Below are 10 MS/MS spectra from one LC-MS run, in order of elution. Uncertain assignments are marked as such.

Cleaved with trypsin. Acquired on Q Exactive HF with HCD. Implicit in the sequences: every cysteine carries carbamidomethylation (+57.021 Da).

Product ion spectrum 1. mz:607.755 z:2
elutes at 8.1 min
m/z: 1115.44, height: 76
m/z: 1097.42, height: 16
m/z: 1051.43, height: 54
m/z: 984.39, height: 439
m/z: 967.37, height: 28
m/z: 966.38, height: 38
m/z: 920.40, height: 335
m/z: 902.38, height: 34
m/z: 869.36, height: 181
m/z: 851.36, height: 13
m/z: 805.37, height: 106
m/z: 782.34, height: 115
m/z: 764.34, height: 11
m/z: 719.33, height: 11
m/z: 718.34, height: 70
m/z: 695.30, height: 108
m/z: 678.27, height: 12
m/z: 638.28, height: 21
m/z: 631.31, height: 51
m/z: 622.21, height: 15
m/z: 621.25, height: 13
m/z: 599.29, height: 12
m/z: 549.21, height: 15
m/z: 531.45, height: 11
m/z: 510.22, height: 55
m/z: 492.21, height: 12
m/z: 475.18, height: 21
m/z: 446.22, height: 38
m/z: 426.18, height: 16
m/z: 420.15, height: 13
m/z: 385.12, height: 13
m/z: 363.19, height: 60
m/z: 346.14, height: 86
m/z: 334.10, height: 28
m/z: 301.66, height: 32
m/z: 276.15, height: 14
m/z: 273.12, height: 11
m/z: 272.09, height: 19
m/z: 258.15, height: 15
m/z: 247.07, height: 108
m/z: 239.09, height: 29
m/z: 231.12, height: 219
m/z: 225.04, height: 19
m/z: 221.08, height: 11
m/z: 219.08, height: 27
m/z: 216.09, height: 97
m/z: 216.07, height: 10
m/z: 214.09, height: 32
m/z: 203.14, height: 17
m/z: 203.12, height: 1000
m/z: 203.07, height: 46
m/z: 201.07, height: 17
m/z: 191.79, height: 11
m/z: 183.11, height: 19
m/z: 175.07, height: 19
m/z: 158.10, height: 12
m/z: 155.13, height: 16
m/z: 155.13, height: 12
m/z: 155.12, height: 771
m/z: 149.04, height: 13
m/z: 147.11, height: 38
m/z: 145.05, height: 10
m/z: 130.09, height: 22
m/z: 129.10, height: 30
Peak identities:
m/z 147.11: y1 +K
m/z 276.15: y2 +E
m/z 363.19: y3 +S
m/z 510.22: y4 +M[Oxidation]
m/z 638.28: y5 +Q
m/z 695.30: y6 +G
m/z 782.34: y7 +S
m/z 869.36: y8 +S
m/z 984.39: y9 +D
m/z 1115.44: y10 +M
m/z 231.12: b2 +VM
m/z 346.14: b3 +D
m/z 129.10: y1-H2O
m/z 130.09: y1-NH3
m/z 258.15: y2-H2O
m/z 446.22: y4-CH4SO
m/z 492.21: y4-H2O
m/z 621.25: y5-NH3
m/z 631.31: y6-CH4SO
m/z 678.27: y6-NH3
m/z 718.34: y7-CH4SO
m/z 805.37: y8-CH4SO
m/z 851.36: y8-H2O
m/z 426.18: y8-H2O 2+
m/z 920.40: y9-CH4SO
m/z 966.38: y9-H2O
m/z 967.37: y9-NH3
m/z 1051.43: y10-CH4SO
m/z 1097.42: y10-H2O
m/z 549.21: y10-H2O 2+
m/z 203.12: a2
m/z 175.07: int(SS)
m/z 203.07: int(DS)
m/z 219.08: int(MD-CO)
m/z 247.07: int(MD)
m/z 273.12: int(SGQ)
m/z 334.10: int(MDS)
Candidate: VMDSSGQM[Oxidation]SEK
Probability correct: 0.99
Runners-up: n/a

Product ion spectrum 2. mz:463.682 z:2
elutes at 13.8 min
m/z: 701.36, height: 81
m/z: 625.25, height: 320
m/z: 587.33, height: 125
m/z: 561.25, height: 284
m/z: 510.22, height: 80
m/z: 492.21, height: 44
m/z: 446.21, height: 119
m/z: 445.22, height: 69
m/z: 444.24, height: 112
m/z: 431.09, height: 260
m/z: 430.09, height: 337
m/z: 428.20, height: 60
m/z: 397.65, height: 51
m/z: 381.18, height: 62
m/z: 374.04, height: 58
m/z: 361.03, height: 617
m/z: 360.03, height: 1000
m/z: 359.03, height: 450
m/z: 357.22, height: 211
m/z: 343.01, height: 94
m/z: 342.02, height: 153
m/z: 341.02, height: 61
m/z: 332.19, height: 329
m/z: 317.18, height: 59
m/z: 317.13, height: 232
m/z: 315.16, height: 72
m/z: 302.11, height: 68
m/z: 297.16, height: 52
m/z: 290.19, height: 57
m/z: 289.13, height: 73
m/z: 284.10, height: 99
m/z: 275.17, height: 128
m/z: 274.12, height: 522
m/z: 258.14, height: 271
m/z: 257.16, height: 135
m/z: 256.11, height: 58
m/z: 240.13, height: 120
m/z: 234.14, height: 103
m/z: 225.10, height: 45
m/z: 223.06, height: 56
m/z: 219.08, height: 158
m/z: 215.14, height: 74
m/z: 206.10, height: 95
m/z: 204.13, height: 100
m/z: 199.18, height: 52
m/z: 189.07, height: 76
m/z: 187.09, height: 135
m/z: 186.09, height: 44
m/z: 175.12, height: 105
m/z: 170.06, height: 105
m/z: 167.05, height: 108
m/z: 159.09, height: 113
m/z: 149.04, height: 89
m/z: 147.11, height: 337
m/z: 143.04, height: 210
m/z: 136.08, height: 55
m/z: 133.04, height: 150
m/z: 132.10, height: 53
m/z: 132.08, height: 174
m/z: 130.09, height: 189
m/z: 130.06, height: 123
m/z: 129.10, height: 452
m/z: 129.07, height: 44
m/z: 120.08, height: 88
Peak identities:
m/z 147.11: y1 +K
m/z 234.14: y2 +S
m/z 381.18: y3 +M[Oxidation]
m/z 510.22: y4 +E
m/z 625.25: y5 +D
m/z 302.11: b2 +DW
m/z 129.10: y1-H2O
m/z 130.09: y1-NH3
m/z 317.18: y3-CH4SO
m/z 492.21: y4-H2O
m/z 561.25: y5-CH4SO
m/z 397.65: y6-NH3 2+
m/z 284.10: b2-H2O
m/z 274.12: a2
m/z 159.09: Imm-W
Candidate: DWDEM[Oxidation]SK
Probability correct: 0.99
Runners-up: n/a

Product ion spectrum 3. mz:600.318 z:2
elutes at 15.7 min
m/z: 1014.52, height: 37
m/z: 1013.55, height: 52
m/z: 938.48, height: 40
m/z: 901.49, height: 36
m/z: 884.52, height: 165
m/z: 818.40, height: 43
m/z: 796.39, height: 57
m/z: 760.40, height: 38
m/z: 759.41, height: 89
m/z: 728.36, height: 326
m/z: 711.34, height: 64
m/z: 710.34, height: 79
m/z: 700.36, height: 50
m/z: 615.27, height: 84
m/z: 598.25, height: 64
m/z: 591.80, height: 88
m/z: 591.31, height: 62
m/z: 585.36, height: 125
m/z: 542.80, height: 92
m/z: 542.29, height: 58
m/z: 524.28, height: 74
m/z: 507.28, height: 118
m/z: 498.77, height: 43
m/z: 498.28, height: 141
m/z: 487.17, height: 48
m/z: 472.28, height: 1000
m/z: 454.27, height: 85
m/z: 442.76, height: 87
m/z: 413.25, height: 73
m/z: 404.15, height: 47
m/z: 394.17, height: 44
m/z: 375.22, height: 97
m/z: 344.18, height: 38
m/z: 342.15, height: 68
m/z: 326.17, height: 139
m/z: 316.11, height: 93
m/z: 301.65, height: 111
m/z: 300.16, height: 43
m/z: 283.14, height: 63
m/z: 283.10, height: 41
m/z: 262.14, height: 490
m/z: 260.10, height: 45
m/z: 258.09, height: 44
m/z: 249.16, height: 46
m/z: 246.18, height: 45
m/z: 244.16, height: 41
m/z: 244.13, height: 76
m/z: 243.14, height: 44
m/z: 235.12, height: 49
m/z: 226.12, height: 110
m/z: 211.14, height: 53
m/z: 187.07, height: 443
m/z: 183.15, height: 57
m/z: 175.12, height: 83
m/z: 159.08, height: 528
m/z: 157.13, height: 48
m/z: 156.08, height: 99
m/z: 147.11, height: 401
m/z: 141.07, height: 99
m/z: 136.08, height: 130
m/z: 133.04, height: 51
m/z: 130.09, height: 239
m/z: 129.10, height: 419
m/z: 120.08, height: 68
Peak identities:
m/z 147.11: y1 +K
m/z 262.14: y2 +D
m/z 375.22: y3 +L
m/z 472.28: y4 +P
m/z 585.36: y5 +I
m/z 884.52: y8 +GNK
m/z 442.76: y8 2+
m/z 1013.55: y9 +E
m/z 507.28: y9 2+
m/z 542.80: y10 2+ +A
m/z 187.07: b2 +DA
m/z 316.11: b3 +E
m/z 487.17: b5 +GN
m/z 615.27: b6 +K
m/z 728.36: b7 +I
m/z 938.48: b9 +PL
m/z 129.10: y1-H2O
m/z 130.09: y1-NH3
m/z 244.13: y2-H2O
m/z 454.27: y4-H2O
m/z 498.28: y9-H2O 2+
m/z 498.77: y9-NH3 2+
m/z 598.25: b6-NH3
m/z 710.34: b7-H2O
m/z 711.34: b7-NH3
m/z 159.08: a2
m/z 700.36: a7
m/z 591.31: prec-H2O 2+
m/z 591.80: prec-NH3 2+
m/z 183.15: int(IP-CO)
m/z 211.14: int(IP)
m/z 243.14: int(NK)
m/z 300.16: int(GNK)
m/z 326.17: int(PLD)
Candidate: DAEGNKIPLDK
Probability correct: 0.99
Runners-up: n/a

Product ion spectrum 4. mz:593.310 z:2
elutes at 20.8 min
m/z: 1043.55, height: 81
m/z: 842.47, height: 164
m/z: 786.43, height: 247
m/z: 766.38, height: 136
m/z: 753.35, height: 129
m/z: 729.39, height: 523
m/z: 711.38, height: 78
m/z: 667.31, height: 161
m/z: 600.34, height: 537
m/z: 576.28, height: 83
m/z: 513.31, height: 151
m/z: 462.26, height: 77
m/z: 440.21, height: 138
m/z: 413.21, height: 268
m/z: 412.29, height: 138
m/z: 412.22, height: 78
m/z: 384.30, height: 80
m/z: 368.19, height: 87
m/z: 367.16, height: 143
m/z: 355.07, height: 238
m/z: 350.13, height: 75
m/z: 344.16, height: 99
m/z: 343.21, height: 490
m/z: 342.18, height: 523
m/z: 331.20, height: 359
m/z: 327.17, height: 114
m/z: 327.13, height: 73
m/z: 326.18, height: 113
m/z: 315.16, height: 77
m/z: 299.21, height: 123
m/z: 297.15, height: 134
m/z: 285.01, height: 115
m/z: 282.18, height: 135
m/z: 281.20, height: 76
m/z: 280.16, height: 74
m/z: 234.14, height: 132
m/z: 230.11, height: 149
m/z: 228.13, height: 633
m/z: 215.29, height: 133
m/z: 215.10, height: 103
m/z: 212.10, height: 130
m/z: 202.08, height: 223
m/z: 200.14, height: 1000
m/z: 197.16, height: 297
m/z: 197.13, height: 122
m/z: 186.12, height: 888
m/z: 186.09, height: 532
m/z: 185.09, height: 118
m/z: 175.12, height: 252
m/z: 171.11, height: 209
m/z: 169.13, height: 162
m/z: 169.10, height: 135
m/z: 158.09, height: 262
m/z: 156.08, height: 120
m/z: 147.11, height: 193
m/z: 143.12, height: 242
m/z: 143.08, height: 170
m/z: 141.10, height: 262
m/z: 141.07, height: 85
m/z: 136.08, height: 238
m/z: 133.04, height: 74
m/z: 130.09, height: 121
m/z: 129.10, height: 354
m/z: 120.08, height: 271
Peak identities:
m/z 147.11: y1 +K
m/z 234.14: y2 +S
m/z 462.26: y4 +DL
m/z 786.43: y7 +PNI
m/z 171.11: b2 +VA
m/z 129.10: y1-H2O
m/z 130.09: y1-NH3
m/z 143.12: a2
Candidate: VANDPNIDLSK
Probability correct: 0.80
Runners-up: n/a

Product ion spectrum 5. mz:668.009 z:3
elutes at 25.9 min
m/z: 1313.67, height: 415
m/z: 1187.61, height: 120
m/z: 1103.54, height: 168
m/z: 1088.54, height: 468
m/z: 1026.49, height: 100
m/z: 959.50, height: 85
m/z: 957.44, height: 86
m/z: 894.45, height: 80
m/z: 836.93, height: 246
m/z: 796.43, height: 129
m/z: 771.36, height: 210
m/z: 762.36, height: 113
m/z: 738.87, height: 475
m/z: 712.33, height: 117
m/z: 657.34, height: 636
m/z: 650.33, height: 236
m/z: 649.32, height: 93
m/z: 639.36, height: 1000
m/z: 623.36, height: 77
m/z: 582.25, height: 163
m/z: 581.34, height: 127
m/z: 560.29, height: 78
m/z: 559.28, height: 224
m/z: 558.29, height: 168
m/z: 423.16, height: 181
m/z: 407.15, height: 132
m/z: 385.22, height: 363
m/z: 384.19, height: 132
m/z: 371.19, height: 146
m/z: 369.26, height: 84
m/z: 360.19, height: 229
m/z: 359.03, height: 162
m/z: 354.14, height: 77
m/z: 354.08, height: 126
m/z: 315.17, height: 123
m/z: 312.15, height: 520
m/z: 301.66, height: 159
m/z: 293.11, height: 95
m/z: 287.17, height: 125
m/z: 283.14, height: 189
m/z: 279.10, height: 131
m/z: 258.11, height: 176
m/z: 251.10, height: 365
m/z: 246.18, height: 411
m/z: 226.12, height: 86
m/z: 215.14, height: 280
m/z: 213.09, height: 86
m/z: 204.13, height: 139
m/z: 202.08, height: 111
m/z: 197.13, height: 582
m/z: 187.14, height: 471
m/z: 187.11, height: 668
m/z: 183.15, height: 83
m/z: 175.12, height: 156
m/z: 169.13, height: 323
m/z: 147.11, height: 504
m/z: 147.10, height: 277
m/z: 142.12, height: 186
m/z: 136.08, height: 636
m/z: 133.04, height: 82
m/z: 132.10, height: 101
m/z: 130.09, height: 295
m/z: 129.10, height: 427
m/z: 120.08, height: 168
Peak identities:
m/z 147.11: y1 +K
m/z 559.28: y5
m/z 1103.54: y10
m/z 1313.67: y12 +PI
m/z 657.34: y12 2+
m/z 738.87: y13 2+ +Y
m/z 836.93: y15 2+ +PV
m/z 558.29: y15 3+
m/z 894.45: y16 2+ +D
m/z 215.14: b2 +IT
m/z 129.10: y1-H2O
m/z 130.09: y1-NH3
m/z 197.13: b2-H2O
m/z 312.15: b3-H2O
m/z 187.14: a2
m/z 360.19: int(PVY)
m/z 136.08: Imm-Y
Candidate: ITDPVYPIGTEKEPNNSK
Probability correct: 0.90
Runners-up: n/a

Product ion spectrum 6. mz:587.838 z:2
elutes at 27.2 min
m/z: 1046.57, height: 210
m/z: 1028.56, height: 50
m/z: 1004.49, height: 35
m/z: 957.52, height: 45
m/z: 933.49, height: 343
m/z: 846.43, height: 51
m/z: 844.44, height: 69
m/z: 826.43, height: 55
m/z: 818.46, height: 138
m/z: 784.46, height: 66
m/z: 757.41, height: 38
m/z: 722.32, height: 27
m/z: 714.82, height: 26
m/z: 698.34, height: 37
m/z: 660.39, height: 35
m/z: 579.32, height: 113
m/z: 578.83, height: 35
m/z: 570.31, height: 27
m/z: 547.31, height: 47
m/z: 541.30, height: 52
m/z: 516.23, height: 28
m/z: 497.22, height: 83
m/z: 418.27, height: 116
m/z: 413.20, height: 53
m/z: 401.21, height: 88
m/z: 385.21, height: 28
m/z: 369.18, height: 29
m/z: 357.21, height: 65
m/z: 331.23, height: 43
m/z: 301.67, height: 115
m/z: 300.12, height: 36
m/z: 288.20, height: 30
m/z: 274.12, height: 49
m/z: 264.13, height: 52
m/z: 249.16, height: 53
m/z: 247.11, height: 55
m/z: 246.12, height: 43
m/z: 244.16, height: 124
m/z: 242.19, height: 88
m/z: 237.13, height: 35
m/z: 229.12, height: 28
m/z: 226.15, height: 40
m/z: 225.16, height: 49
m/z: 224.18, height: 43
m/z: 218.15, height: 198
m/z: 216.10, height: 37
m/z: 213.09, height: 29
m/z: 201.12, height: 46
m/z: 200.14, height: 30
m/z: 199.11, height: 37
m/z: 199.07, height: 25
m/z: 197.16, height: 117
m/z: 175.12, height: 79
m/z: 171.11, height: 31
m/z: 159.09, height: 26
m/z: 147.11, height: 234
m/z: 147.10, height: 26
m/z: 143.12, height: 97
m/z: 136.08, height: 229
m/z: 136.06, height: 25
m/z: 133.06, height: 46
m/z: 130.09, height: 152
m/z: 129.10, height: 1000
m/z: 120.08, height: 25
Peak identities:
m/z 147.11: y1 +K
m/z 218.15: y2 +A
m/z 331.23: y3 +L
m/z 418.27: y4 +S
m/z 547.31: y5 +E
m/z 660.39: y6 +L
m/z 818.46: y8 +GT
m/z 933.49: y9 +D
m/z 1046.57: y10 +L
m/z 242.19: b2 +KL
m/z 357.21: b3 +D
m/z 757.41: b7
m/z 844.44: b8 +S
m/z 957.52: b9 +L
m/z 1028.56: b10 +A
m/z 129.10: y1-H2O
m/z 130.09: y1-NH3
m/z 200.14: y2-H2O
m/z 201.12: y2-NH3
m/z 224.18: b2-H2O
m/z 225.16: b2-NH3
m/z 826.43: b8-H2O
m/z 578.83: prec-H2O 2+
m/z 579.32: prec-NH3 2+
m/z 229.12: int(LD)
Candidate: KLDGTLESLAK
Probability correct: 0.99
Runners-up: n/a

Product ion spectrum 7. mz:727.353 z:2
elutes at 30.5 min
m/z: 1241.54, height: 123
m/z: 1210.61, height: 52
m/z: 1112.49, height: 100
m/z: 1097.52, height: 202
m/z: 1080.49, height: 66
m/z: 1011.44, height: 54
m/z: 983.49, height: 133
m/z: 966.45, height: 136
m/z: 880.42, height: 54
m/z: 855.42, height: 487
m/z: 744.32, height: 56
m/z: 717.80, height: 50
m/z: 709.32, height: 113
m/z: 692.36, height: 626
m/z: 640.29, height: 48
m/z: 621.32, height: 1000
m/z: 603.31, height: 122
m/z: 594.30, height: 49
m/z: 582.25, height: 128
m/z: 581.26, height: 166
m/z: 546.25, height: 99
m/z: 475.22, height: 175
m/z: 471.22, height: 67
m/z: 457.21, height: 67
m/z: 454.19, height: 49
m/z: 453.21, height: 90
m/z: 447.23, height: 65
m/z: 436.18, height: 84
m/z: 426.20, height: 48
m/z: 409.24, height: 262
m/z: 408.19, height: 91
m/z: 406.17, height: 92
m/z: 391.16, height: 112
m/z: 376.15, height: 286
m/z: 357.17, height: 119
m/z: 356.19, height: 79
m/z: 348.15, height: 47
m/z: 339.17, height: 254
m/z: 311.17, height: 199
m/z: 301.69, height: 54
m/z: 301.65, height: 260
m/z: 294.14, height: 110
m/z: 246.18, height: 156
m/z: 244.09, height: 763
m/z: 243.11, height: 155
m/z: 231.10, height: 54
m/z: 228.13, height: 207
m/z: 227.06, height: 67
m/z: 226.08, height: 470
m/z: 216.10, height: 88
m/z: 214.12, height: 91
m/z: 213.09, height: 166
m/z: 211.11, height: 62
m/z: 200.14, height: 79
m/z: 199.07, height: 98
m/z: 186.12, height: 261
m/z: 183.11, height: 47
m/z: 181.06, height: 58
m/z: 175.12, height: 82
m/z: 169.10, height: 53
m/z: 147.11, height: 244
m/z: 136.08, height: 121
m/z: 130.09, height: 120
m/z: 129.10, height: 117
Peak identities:
m/z 147.11: y1 +K
m/z 246.18: y2 +V
m/z 409.24: y3 +Y
m/z 621.32: y5 +PD
m/z 692.36: y6 +A
m/z 855.42: y7 +Y
m/z 983.49: y8 +Q
m/z 1097.52: y9 +N
m/z 1210.61: y10 +L
m/z 244.09: b2 +EN
m/z 357.17: b3 +L
m/z 471.22: b4 +N
m/z 129.10: y1-H2O
m/z 130.09: y1-NH3
m/z 603.31: y5-H2O
m/z 966.45: y8-NH3
m/z 1080.49: y9-NH3
m/z 226.08: b2-H2O
m/z 227.06: b2-NH3
m/z 339.17: b3-H2O
m/z 453.21: b4-H2O
m/z 454.19: b4-NH3
m/z 581.26: b5-H2O
m/z 582.25: b5-NH3
m/z 744.32: b6-H2O
m/z 216.10: a2
m/z 169.10: int(AP)
m/z 200.14: int(NL-CO)
m/z 213.09: int(PD)
m/z 228.13: int(NL)
m/z 243.11: int(NQ)
m/z 356.19: int(LNQ)
m/z 376.15: int(PDY)
m/z 406.17: int(NQY)
m/z 475.22: int(PDYV)
m/z 136.08: Imm-Y
Candidate: ENLNQYAPDYVK
Probability correct: 0.99
Runners-up: n/a

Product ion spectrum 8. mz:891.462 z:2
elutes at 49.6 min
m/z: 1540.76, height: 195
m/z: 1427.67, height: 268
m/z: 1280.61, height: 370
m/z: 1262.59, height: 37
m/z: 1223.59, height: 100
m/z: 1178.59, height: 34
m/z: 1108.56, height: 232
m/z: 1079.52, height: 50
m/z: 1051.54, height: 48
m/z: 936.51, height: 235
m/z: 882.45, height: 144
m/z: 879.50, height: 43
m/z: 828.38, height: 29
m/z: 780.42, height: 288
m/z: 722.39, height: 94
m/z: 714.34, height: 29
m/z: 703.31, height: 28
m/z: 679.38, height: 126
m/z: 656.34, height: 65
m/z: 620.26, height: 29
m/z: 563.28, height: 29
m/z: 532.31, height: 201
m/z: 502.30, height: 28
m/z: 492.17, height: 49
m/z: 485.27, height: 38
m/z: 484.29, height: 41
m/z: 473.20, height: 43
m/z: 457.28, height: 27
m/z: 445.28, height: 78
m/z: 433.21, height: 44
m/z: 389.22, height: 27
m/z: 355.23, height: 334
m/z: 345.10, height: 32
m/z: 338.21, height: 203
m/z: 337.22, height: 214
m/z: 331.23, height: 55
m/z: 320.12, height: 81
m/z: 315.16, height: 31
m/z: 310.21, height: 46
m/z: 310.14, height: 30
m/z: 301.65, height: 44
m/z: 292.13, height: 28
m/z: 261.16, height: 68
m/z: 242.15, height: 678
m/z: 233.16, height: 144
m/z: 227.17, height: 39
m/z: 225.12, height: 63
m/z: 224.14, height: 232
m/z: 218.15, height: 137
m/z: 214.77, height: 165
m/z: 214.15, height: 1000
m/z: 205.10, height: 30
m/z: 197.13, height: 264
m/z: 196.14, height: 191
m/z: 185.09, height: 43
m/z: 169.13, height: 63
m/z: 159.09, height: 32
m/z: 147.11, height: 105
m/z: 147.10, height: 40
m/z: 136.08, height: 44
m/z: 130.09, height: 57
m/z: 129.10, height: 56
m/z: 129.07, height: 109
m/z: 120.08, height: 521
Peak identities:
m/z 147.11: y1 +K
m/z 218.15: y2 +A
m/z 331.23: y3 +L
m/z 445.28: y4 +N
m/z 532.31: y5 +S
m/z 679.38: y6 +F
m/z 780.42: y7 +T
m/z 936.51: y9 +GV
m/z 1051.54: y10 +D
m/z 1108.56: y11 +G
m/z 1223.59: y12 +D
m/z 1280.61: y13 +G
m/z 1427.67: y14 +F
m/z 714.34: y14 2+
m/z 1540.76: y15 +L
m/z 242.15: b2 +QI
m/z 355.23: b3 +L
m/z 502.30: b4 +F
m/z 129.10: y1-H2O
m/z 130.09: y1-NH3
m/z 1262.59: y13-H2O
m/z 224.14: b2-H2O
m/z 225.12: b2-NH3
m/z 337.22: b3-H2O
m/z 338.21: b3-NH3
m/z 484.29: b4-H2O
m/z 485.27: b4-NH3
m/z 656.34: b6-H2O
m/z 828.38: b8-H2O
m/z 214.15: a2
m/z 882.45: prec-H2O 2+
m/z 205.10: int(FG)
m/z 227.17: int(IL)
m/z 233.16: int(LF-CO)
m/z 261.16: int(LF)
m/z 315.16: int(SNL)
m/z 320.12: int(FGD)
m/z 345.10: int(GDGD)
m/z 433.21: int(LFGD)
m/z 120.08: Imm-F
Candidate: QILFGDGDGVTFSNLAK
Probability correct: 0.99
Runners-up: n/a

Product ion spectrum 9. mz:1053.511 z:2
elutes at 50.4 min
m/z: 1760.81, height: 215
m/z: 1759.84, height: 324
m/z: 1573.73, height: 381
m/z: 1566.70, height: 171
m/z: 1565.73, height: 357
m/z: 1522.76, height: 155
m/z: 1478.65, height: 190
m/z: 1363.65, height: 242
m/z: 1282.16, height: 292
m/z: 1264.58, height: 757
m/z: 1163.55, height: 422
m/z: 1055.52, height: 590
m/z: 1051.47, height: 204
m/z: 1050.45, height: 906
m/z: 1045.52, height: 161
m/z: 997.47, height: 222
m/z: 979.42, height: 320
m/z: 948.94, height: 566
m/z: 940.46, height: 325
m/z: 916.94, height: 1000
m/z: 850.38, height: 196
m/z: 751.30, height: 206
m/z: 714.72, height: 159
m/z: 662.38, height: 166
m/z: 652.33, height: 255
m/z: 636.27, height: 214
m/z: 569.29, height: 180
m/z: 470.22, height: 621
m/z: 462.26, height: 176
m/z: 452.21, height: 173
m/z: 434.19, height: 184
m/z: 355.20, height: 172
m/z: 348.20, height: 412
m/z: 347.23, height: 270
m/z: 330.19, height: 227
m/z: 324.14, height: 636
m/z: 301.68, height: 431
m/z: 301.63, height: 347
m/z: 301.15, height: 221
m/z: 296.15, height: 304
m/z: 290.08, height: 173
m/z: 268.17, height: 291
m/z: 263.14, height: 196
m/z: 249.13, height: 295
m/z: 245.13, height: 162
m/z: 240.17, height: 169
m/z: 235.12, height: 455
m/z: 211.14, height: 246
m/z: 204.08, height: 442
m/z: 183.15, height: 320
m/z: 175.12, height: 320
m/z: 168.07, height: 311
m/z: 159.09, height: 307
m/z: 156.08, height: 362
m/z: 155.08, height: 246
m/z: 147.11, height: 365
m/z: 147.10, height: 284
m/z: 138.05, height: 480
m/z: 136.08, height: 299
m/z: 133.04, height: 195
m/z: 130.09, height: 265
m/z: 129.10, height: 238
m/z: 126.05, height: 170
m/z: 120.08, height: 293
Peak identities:
m/z 147.11: y1 +K
m/z 347.23: y3 +TV
m/z 462.26: y4 +D
m/z 662.38: y6 +SI
m/z 211.14: b2 +IP
m/z 129.10: y1-H2O
m/z 130.09: y1-NH3
m/z 330.19: b3-H2O
m/z 183.15: a2
m/z 136.08: Imm-Y
m/z 159.09: Imm-W
Candidate: IPHWTMQSWYNSIDTVK
Probability correct: 0.90
Runners-up: n/a

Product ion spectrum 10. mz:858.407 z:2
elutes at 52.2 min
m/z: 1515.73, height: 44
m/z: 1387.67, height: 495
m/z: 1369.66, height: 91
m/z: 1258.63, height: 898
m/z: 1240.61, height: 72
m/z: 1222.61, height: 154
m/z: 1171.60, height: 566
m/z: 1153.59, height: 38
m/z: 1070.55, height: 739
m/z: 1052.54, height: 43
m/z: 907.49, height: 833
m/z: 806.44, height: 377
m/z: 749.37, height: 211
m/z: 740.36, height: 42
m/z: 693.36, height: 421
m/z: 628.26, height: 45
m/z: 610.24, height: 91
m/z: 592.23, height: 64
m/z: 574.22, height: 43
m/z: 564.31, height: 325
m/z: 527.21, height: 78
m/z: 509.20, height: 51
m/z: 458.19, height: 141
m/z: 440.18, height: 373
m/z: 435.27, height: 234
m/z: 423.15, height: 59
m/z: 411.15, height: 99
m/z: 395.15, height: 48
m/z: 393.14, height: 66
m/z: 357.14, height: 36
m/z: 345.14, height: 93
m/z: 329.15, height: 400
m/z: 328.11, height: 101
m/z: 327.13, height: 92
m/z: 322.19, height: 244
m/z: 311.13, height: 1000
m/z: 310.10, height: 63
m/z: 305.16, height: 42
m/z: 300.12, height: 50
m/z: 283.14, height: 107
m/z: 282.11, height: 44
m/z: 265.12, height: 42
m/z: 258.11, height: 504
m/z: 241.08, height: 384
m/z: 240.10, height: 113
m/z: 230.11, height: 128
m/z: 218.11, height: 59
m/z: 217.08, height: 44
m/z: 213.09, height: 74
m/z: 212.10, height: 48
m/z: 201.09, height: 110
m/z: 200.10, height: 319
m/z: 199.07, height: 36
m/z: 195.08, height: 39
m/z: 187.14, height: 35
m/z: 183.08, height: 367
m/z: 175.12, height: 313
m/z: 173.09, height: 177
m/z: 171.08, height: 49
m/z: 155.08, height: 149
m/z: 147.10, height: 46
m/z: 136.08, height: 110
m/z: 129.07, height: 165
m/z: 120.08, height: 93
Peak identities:
m/z 175.12: y1 +R
m/z 322.19: y2 +F
m/z 435.27: y3 +L
m/z 564.31: y4 +E
m/z 693.36: y5 +E
m/z 806.44: y6 +L
m/z 907.49: y7 +T
m/z 1070.55: y8 +Y
m/z 1171.60: y9 +T
m/z 1258.63: y10 +S
m/z 1387.67: y11 +E
m/z 1515.73: y12 +Q
m/z 201.09: b2 +EA
m/z 329.15: b3 +Q
m/z 458.19: b4 +E
m/z 305.16: y2-NH3
m/z 1052.54: y8-H2O
m/z 1153.59: y9-H2O
m/z 1240.61: y10-H2O
m/z 1369.66: y11-H2O
m/z 749.37: y12-H2O 2+
m/z 183.08: b2-H2O
m/z 311.13: b3-H2O
m/z 440.18: b4-H2O
m/z 527.21: b5-H2O
m/z 628.26: b6-H2O
m/z 173.09: a2
m/z 199.07: int(ES-H2O)
m/z 200.10: int(AQ)
m/z 217.08: int(ES)
m/z 230.11: int(QE-CO)
m/z 240.10: int(QE-H2O)
m/z 258.11: int(QE)
m/z 265.12: int(TY)
m/z 327.13: int(QES-H2O)
m/z 345.14: int(QES)
m/z 120.08: Imm-F
m/z 136.08: Imm-Y
Candidate: EAQESTYTLEELFR
Probability correct: 0.99
Runners-up: n/a